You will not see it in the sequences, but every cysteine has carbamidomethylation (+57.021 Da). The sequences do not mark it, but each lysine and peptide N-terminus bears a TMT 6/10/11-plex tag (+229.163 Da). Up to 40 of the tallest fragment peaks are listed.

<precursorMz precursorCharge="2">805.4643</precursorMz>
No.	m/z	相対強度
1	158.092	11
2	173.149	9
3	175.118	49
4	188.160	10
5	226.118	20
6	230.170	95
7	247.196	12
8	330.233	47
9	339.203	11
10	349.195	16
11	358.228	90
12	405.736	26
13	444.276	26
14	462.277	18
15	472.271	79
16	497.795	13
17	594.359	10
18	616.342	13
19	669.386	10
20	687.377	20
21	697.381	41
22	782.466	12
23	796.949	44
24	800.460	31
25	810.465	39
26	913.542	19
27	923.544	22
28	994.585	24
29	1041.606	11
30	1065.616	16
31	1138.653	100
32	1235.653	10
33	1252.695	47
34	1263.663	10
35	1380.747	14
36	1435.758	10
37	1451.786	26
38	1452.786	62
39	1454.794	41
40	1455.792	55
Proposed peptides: {"QNPQILAALQER": "99%"}
Precursor mass error: -0.6 ppm
Intensity explained: 73%
Bond coverage: 9 of 11
Observed mass: 1608.914 Da
Specificity: one end was not made by the enzyme
Residues the ladder does not order: L9-E11
Identified fragments: {"175.118": "y1 +R", "616.342": "y5", "687.377": "y6 +A", "800.460": "y7 +L", "913.542": "y8 +I", "1041.606": "y9 +Q", "1138.653": "y10 +P", "1252.695": "y11 +N", "358.228": "b1 +Q", "472.271": "b2 +N", "697.381": "b4 +PQ", "810.465": "b5 +I", "923.544": "b6 +L", "994.585": "b7 +A", "1065.616": "b8 +A", "158.092": "y1-NH3", "330.233": "a1", "444.276": "a2", "669.386": "a4", "782.466": "a5", "796.949": "precursor-NH3(2+)", "226.118": "internal-PQ", "339.203": "internal-PQI", "594.359": "internal-PQILAA", "230.170": "tag ion"}

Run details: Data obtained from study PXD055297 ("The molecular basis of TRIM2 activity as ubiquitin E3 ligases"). The study covers Homo sapiens and Mus musculus. Experimental condition: method: TMT isobaric labelling, high pH reversed-phase fractionation, nanoLC-MS/MS DDA; fraction: fraction 11. The enzyme used for digestion was trypsin. Acquired with HCD fragmentation.